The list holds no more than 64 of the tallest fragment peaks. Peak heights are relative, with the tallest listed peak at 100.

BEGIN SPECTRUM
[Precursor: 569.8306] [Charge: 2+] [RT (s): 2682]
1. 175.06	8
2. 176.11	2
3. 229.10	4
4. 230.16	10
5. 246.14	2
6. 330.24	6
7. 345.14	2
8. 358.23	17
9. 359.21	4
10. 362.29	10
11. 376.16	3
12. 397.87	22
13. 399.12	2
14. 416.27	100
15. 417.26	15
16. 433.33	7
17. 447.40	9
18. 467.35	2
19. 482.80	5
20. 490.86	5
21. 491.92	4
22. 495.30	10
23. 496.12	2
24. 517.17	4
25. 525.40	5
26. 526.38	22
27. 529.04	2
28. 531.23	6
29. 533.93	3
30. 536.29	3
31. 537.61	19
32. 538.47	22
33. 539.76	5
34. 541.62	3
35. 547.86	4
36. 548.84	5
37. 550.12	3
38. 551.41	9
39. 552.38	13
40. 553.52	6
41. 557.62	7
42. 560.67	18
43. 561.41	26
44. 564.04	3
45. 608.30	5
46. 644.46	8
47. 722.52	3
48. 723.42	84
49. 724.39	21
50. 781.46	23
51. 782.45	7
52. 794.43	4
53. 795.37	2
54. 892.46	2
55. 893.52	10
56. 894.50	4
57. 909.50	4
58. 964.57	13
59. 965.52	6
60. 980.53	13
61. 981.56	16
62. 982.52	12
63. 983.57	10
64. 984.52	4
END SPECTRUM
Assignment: [TMT6plex]-QHIDAVAR
ID confidence: high, 99%
Modifications: a TMT 6/10/11-plex tag on the N-terminus
Mass error: +0.8 ppm
Intensity explained: 62%
Bond coverage: 7 of 7
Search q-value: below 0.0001
Protein's organism: Homo sapiens
Residues whose order the peaks leave open: none
Peak labels: 175.06 [y1], 246.14 [y2], 345.14 [y3], 416.27 [y4], 531.23 [y5], 644.46 [y6], 781.46 [y7], 358.23 [b1], 495.30 [b2], 608.30 [b3], 723.42 [b4], 362.29 [b4++], 794.43 [b5], 397.87 [b5++], 893.52 [b6], 447.40 [b6++], 964.57 [b7], 229.10 [y2-NH3], 330.24 [a1], 467.35 [a2], 560.67 [p-H2O++], 359.21 [b1 isotope], 417.26 [y4 isotope], 496.12 [b2 isotope], 724.39 [b4 isotope], 782.45 [y7 isotope], 795.37 [b5 isotope], 894.50 [b6 isotope], 965.52 [b7 isotope]

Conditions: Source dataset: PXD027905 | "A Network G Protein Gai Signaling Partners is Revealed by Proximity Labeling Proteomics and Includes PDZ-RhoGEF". The sample originates from Homo sapiens. The protease used was trypsin. Spectra were recorded on Orbitrap Fusion using CID fragmentation. Expect fragment mass errors of up to 0.5 m/z.